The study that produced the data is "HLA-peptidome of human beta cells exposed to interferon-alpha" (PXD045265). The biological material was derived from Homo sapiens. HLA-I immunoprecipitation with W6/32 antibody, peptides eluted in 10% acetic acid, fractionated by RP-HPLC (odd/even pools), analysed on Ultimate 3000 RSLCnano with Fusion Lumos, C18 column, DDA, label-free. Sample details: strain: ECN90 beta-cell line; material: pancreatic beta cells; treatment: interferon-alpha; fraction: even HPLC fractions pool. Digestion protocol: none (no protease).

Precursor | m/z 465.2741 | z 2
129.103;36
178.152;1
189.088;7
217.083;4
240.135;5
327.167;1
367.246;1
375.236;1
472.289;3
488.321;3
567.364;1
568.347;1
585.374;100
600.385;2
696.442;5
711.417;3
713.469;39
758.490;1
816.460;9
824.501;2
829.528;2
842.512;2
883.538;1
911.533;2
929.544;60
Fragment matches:
ion	m/z
y5	585.37
prec	929.54
y6	713.47
a2	189.09
y6-NH3	696.44
b2	217.08
y4	488.32
b6	711.42
y7-H2O	824.50
y7	842.51
y3	375.24
y5-NH3	568.35
b3-H2O	327.17
int PLR	367.25
y5-H2O	567.36
Candidate: SEKPLRSI
Assignment confidence: highly likely
Chemical formula: C40H72N12O13
Explained intensity: 79%
Bonds covered: 6 of 7
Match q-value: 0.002
Protein match: Eukaryotic translation initiation factor 3 subunit D (EIF3D, O15371)
Observed mass: 928.534 Da
Order not shown by the fragments: S7-I8